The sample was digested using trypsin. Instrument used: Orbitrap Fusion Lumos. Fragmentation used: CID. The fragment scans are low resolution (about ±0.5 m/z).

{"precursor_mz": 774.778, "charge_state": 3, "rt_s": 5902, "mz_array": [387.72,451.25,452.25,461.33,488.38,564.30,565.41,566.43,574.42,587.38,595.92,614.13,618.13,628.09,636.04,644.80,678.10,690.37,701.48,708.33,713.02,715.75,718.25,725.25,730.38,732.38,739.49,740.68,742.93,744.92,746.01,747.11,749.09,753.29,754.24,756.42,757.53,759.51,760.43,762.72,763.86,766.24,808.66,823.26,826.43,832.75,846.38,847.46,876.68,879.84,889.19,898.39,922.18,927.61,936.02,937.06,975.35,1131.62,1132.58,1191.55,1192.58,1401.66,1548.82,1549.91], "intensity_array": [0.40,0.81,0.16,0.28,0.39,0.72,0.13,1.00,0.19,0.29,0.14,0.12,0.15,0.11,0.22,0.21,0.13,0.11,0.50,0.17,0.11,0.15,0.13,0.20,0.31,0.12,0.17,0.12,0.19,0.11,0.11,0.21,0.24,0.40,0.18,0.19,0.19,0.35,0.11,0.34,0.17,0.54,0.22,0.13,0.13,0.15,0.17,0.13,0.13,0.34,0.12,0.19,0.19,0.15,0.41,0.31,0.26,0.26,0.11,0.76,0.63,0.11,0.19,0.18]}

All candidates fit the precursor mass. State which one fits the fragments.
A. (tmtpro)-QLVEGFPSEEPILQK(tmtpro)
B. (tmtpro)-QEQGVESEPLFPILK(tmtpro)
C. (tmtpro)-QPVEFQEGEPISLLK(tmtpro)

B: (tmtpro)-QEQGVESEPLFPILK(tmtpro). Ion types: b and y; matched: 5 for A, 13 for B and 3 for C.

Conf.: 99%
Annotation: 451.25 (y1 +K(tmtpro)), 564.30 (y2 +L), 387.72 (y4++ +PI), 461.33 (y5++ +F), 1131.62 (y7 +PL), 566.43 (y7++), 690.37 (b3 +(tmtpro)-QEQ), 846.38 (b5 +GV), 975.35 (b6 +E), 488.38 (b6++), 1191.55 (b8 +SE), 644.80 (b9++ +P), 1401.66 (b10 +L), 701.48 (b10++), 1548.82 (b11 +F), 823.26 (b12++ +P), 879.84 (b13++ +I), 756.42 (y4-H2O), 587.38 (b8-H2O++), 927.61 (b14-H2O++), 452.25 (y1 isotope), 565.41 (y2 isotope), 1132.58 (y7 isotope), 1192.58 (b8 isotope), 1549.91 (b11 isotope)